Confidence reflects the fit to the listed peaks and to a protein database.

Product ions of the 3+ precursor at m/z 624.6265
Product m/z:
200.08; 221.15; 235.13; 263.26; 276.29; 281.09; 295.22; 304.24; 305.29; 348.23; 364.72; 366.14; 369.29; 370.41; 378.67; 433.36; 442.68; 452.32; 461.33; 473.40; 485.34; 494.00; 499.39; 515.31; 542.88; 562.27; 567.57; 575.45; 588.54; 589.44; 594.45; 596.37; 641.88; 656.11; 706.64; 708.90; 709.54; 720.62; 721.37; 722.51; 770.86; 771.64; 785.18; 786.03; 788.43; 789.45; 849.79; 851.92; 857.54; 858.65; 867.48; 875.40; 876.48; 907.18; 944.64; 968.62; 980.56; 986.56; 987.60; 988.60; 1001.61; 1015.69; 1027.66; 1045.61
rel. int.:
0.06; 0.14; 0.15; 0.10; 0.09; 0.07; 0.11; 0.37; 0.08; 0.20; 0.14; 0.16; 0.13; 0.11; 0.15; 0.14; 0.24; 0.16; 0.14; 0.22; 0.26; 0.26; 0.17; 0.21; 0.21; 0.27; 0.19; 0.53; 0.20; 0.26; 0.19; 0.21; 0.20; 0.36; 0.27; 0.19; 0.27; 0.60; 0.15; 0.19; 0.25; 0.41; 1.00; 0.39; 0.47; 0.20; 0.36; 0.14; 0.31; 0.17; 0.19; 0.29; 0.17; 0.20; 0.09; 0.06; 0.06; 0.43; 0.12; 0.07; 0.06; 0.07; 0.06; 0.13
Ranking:
  [Carbamidomethyl]-RRPC[Carbamidomethyl]EQISPEEEER: tentative
  RRPC[Carbamidomethyl]E[Carbamidomethyl]QISPEEEER: speculative
Peaks accounted for (first sequence): 785.18 b12 2+, 720.62 b11 2+, 788.43 y6, 304.24 y2, 849.79 b13 2+, 656.11 b10 2+, 875.40 y7, 562.27 y4, 442.68 b6 2+, 542.88 b8 2+, 789.45 y6 iso1, 867.48 b6-NH3, 876.48 y7 iso1, 499.39 b7 2+, 378.67 b5 2+, 433.36 y3, 980.56 b7-NH3

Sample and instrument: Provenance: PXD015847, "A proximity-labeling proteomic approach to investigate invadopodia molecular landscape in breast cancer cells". organism=Homo sapiens. Conditions of this sample: strain: MDA-MB-231; material: cells; extract: avidin pulldown of biotinylated proteins. Digestion was done with trypsin. Spectra from LTQ Orbitrap Velos. Fragment tolerance: 0.5 m/z.